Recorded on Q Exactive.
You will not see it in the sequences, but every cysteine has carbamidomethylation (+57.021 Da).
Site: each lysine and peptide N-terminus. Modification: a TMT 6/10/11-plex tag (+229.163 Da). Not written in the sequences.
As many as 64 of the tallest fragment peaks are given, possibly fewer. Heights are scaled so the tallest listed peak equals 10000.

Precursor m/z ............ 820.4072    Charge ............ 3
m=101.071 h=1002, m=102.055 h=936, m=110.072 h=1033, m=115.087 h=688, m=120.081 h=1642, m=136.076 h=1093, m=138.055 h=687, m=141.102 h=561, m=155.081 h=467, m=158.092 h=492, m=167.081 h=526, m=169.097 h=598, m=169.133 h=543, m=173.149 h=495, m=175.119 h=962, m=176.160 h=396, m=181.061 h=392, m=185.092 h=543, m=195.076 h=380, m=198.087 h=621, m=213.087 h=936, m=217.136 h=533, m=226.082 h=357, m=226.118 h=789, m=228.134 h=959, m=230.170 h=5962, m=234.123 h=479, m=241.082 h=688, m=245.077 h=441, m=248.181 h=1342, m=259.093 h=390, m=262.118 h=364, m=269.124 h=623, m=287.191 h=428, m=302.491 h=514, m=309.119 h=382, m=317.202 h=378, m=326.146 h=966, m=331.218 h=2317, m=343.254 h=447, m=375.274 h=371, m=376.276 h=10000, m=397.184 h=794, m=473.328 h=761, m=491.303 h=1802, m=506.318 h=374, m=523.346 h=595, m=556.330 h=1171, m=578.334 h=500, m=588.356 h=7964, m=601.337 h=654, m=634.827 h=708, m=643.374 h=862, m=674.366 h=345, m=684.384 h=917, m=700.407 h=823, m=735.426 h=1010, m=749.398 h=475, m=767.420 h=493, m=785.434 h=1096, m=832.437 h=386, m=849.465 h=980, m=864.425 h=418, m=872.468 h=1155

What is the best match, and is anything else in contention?
TPQQTSAS(ph)QQMLNFPDK (prob. 0.85) / TPQQTS(ph)ASQQMLNFPDK (prob. 0.10)

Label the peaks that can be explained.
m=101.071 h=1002 Imm-Q, m=102.055 h=936 ?, m=110.072 h=1033 ?, m=115.087 h=688 ?, m=120.081 h=1642 Imm-F, m=136.076 h=1093 ?, m=138.055 h=687 ?, m=141.102 h=561 ?, m=155.081 h=467 ?, m=158.092 h=492 ?, m=167.081 h=526 ?, m=169.097 h=598 ?, m=169.133 h=543 ?, m=173.149 h=495 ?, m=175.119 h=962 ?, m=176.160 h=396 ?, m=181.061 h=392 ?, m=185.092 h=543 int PD-CO, m=195.076 h=380 ?, m=198.087 h=621 ?, m=213.087 h=936 int PD, m=217.136 h=533 ?, m=226.082 h=357 ?, m=226.118 h=789 int PQ, m=228.134 h=959 int LN, m=230.170 h=5962 whole tag, m=234.123 h=479 int NF-CO, m=241.082 h=688 ?, m=245.077 h=441 ?, m=248.181 h=1342 ?, m=259.093 h=390 ?, m=262.118 h=364 int NF, m=269.124 h=623 ?, m=287.191 h=428 ?, m=302.491 h=514 ?, m=309.119 h=382 ?, m=317.202 h=378 ?, m=326.146 h=966 ?, m=331.218 h=2317 b1, m=343.254 h=447 ?, m=375.274 h=371 ?, m=376.276 h=10000 y1, m=397.184 h=794 ?, m=473.328 h=761 ?, m=491.303 h=1802 y2, m=506.318 h=374 ?, m=523.346 h=595 ?, m=556.330 h=1171 b3, m=578.334 h=500 ?, m=588.356 h=7964 y3, m=601.337 h=654 ?, m=634.827 h=708 ?, m=643.374 h=862 ?, m=674.366 h=345 ?, m=684.384 h=917 b4, m=700.407 h=823 ?, m=735.426 h=1010 y4, m=749.398 h=475 ?, m=767.420 h=493 b5-H2O, m=785.434 h=1096 b5, m=832.437 h=386 y5-NH3, m=849.465 h=980 y5, m=864.425 h=418 ?, m=872.468 h=1155 b6

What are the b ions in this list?
b1, b3, b4, b5 and b6.

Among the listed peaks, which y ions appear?
y1, y2, y3, y4 and y5.

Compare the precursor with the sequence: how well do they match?
Calc. m/z 820.4063, error +1.2 ppm.

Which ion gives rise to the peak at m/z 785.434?
The peak at m/z 785.434 is assigned to b5, which represents the first 5 residues (TPQQT), charge 1+.